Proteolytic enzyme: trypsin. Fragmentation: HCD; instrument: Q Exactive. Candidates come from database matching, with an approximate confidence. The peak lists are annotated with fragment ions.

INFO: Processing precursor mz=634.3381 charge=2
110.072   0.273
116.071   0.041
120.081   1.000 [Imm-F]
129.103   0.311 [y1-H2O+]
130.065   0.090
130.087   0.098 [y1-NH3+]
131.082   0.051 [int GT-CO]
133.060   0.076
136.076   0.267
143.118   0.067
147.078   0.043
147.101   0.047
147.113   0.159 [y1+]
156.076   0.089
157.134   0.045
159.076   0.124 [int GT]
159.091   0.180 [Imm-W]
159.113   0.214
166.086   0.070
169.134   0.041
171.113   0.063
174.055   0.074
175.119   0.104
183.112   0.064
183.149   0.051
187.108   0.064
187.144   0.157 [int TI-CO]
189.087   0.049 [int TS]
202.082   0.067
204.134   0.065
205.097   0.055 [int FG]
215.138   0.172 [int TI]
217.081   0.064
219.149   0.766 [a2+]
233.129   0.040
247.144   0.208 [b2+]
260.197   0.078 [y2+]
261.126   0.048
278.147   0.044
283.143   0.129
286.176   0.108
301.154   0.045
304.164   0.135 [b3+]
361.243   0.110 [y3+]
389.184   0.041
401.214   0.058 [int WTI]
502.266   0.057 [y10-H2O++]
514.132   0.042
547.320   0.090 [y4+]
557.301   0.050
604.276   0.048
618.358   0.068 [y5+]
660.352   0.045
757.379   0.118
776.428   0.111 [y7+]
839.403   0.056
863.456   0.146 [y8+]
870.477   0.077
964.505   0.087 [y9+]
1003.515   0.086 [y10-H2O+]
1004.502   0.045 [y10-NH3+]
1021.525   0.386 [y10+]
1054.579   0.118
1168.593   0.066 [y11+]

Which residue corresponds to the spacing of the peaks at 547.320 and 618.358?
It works out to 71.038, which fits alanine (A) (residue mass 71.037).

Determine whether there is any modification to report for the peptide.
None to report.

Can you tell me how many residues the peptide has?
Peptide length = 12 residues.

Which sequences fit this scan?
- VFGTSGTAWTIK (99%)

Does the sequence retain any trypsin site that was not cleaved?
Zero missed sites.